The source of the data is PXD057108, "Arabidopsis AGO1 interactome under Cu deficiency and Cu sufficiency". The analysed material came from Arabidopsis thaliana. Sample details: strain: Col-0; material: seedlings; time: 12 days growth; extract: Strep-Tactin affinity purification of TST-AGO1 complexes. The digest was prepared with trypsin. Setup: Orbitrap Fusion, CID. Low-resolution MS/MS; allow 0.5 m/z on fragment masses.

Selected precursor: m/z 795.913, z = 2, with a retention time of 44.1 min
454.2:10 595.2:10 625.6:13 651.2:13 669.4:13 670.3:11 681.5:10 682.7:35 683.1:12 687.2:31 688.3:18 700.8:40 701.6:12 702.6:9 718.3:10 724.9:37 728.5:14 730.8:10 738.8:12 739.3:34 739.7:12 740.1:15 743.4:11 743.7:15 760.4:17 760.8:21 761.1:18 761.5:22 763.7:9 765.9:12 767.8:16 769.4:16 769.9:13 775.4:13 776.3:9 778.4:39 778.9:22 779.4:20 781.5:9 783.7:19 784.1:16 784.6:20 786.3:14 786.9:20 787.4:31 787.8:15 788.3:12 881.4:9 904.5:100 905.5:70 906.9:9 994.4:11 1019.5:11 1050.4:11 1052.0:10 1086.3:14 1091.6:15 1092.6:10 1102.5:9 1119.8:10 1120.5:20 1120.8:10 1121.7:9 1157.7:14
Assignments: b5-H2O at 454.2; b7-H2O at 669.4; b7 at 687.2; b7 isotope at 688.3; y7-H2O at 718.3; prec-H2O 2+ at 786.9; y9 at 904.5; y9 isotope at 905.5
Likeliest peptide: EASALSQPATFAQAAK - 60%
Observed mass: 1589.811 Da